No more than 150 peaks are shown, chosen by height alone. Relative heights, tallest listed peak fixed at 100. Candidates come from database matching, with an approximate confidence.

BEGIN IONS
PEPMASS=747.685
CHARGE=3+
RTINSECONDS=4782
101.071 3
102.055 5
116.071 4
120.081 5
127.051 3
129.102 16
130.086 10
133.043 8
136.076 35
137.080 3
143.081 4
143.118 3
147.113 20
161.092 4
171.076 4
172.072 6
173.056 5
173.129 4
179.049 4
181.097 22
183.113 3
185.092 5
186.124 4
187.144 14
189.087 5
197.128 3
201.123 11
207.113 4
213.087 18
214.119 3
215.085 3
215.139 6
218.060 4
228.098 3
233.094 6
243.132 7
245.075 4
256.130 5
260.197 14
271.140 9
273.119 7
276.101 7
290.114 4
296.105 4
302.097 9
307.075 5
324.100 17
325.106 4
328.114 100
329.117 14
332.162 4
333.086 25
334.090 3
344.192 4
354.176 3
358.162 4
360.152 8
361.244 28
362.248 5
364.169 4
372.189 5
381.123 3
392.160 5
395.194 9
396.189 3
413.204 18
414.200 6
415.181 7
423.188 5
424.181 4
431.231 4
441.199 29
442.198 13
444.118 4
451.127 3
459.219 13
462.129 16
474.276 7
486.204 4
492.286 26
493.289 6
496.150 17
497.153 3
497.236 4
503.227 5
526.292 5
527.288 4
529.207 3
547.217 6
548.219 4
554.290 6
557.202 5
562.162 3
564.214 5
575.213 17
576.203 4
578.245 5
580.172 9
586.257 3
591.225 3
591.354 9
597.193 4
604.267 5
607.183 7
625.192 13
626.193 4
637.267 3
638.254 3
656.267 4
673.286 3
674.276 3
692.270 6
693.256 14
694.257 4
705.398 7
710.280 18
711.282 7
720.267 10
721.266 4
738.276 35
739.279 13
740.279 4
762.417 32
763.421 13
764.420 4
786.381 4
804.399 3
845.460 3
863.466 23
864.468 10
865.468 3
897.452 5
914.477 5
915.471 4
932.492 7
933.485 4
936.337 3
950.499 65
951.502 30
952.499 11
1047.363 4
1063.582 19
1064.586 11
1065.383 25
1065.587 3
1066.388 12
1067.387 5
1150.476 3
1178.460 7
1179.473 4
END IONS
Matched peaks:
int(PDD)	328.11
y9+	950.50
imm. Y	136.08
b6+	738.28
y7+	762.42
y9+ 13C	951.50
int(LPDD)	441.20
y3+	361.24
y4+	492.29
b9+	1065.38
int(C(cam)GD)	333.09
y8+	863.47
y1+	147.11
y10+	1063.58
int(PD)	213.09
a6+	710.28
b2+	324.10
b4+	496.15
int(C(cam)GDE)	462.13
y1-H2O+	129.10
int(TL-CO)	187.14
int(PDD) 13C	329.12
y2+	260.20
b5+	625.19
b6+ 13C	739.28
y7+ 13C	763.42
b9+ 13C	1066.39
y9+ 13C2	952.50
int(IS)	201.12
y10+ 13C	1064.59
y8+ 13C	864.47
y1-NH3+	130.09
b6-H2O+	720.27
y5+	591.35
int(GNV)	271.14
int(GDE)	302.10
int(STGN)	360.15
imm. C(cam)	133.04
y6+	705.40
b5-H2O+	607.18
int(TGN)	273.12
a6+ 13C	711.28
b10+	1178.46
int(GDEL)	415.18
int(EL)	243.13
y9-H2O+	932.49
y4-H2O+	474.28
int(GN)	172.07
y4+ 13C	493.29
int(MT)	233.09
int(TL)	215.14
int(GD)	173.06
int(ST)	189.09
int(PD-CO)	185.09
int(TGNV)	372.19
b9+ 13C2	1067.39
imm. E	102.06
y3+ 13C	362.25
y7+ 13C2	764.42
int(IS-CO)	173.13
int(C(cam)G)	218.06
b6+ 13C2	740.28
b6-H2O+ 13C	721.27
int(ST-CO)	161.09
int(DE)	245.08
int(DEL)	358.16
int(NV-CO)	186.12
b5+ 13C	626.19
b2+ 13C	325.11
b10+ 13C	1179.47
int(ST-H2O)	171.08
int(VMT)	332.16
a2+	296.11
b9-H2O+	1047.36
b4+ 13C	497.15
int(MT-H2O)	215.09
y8+ 13C2	865.47
int(IS-H2O)	183.11
y10+ 13C2	1065.59
y8-H2O+	845.46
b3+	381.12
imm. Y 13C	137.08
a10+	1150.48
int(NV)	214.12
int(C(cam)GD) 13C	334.09
int(TL-H2O)	197.13
Sequence: YC(cam)GDELPDDIISTGNVMTLK
Probability: 0.99
Calculated mass: 2240.0341 Da
From protein: Tumor necrosis factor-inducible gene 6 protein (TNFAIP6, P98066)
Neutral mass: 2240.033 Da
Order not fixed by the main ion series: Y1-C2, P7-D9

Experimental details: Source organism: Homo sapiens. Conditions of this sample: material: cell culture supernatant; extract: secreted protein fraction; treatment: interleukin 1-beta; method: data-dependent LC-MS/MS, Q Exactive, label-free. Cleaved with trypsin. How were the ions fragmented? By HCD.